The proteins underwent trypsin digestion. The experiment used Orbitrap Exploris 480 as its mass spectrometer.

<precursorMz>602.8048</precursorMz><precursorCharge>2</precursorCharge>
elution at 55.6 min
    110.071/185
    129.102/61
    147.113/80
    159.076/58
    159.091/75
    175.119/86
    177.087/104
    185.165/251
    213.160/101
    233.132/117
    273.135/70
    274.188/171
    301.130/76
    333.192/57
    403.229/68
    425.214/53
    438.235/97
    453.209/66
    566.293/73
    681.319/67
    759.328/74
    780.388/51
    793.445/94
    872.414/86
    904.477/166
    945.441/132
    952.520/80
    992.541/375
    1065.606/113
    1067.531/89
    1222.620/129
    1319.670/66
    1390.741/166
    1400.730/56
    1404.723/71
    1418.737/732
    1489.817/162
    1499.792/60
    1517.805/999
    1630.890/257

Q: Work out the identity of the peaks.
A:
ion	m/z
imm H	110.071
y1-18	129.102
y1	147.113
imm W	159.091
a2	273.135
b2	301.130
y2	333.192
b6	759.328
b7	872.414
y7	904.477
y8	1067.531

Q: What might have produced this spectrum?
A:
#1 HYSEIELWK: 99%

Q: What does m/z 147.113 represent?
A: The peak at m/z 147.113 is assigned to y1, which represents the last residue (K), charge 1+.

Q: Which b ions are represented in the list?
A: b2, b6 and b7.